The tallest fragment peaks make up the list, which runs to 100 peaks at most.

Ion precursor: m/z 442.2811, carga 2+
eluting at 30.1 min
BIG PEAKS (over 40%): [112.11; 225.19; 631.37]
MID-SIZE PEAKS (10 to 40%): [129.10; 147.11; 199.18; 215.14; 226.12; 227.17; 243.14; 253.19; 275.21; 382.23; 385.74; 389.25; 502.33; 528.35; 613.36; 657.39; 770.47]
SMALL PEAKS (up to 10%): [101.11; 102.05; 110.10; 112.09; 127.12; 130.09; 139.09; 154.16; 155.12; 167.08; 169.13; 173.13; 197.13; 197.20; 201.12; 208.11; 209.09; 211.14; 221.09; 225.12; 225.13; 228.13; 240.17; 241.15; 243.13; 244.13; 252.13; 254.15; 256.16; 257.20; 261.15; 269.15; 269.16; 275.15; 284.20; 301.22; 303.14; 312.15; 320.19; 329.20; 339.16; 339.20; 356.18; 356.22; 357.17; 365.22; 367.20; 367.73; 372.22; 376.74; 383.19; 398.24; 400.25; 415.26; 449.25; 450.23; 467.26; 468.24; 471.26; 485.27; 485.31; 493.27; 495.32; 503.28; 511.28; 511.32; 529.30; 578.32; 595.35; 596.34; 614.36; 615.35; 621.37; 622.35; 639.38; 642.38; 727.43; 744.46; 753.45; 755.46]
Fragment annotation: no assignments
Candidate peptides: not identified

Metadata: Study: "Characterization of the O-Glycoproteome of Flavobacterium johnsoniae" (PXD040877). The sample was obtained from Flavobacterium johnsoniae UW101. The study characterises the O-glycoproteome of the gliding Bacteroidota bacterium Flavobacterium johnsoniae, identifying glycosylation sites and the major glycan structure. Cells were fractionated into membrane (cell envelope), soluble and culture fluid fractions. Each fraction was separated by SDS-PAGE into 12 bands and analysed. Conditions of this sample: strain: UW101; material: soluble fraction; extract: SDS-PAGE gel bands, trypsin digest. Digestion enzyme: trypsin. The measurements were made on Orbitrap Fusion Lumos.